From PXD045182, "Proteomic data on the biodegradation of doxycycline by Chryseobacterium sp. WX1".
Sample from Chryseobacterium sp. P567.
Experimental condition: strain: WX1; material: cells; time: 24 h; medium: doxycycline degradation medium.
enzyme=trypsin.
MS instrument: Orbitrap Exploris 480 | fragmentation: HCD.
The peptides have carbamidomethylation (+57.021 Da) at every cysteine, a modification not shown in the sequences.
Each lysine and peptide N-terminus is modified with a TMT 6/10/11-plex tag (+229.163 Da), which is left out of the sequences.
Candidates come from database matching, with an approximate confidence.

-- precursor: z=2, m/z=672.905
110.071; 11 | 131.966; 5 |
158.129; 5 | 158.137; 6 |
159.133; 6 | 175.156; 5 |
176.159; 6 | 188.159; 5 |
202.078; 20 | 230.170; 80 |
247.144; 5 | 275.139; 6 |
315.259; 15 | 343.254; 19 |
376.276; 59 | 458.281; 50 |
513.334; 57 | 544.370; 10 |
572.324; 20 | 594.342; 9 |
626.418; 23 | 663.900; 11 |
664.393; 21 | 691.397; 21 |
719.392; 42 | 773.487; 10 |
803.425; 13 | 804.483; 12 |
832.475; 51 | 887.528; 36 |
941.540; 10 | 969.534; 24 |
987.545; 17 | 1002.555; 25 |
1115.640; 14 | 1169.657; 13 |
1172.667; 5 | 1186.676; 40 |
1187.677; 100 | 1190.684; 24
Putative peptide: LDNFLHK
Posterior probability: 99%
Could also be: none
Modified residues: only the fixed ones | Calculated mass: 1343.7967 Da | Matched intensity: 66% | Cleavages seen: 6 of 6 | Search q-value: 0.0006 | Order taken from the database: none
Identified fragments: 110.071 [imm(H)]; 230.170 [whole tag]; 315.259 [a1+]; 343.254 [b1+]; 376.276 [y1+]; 458.281 [b2+]; 513.334 [y2+]; 572.324 [b3+]; 626.418 [y3+]; 663.900 [precursor-H2O++]; 664.393 [precursor-NH3++]; 691.397 [a4+]; 719.392 [b4+]; 773.487 [y4+]; 804.483 [a5+]; 832.475 [b5+]; 887.528 [y5+]; 941.540 [a6+]; 969.534 [b6+]; 1002.555 [y6+]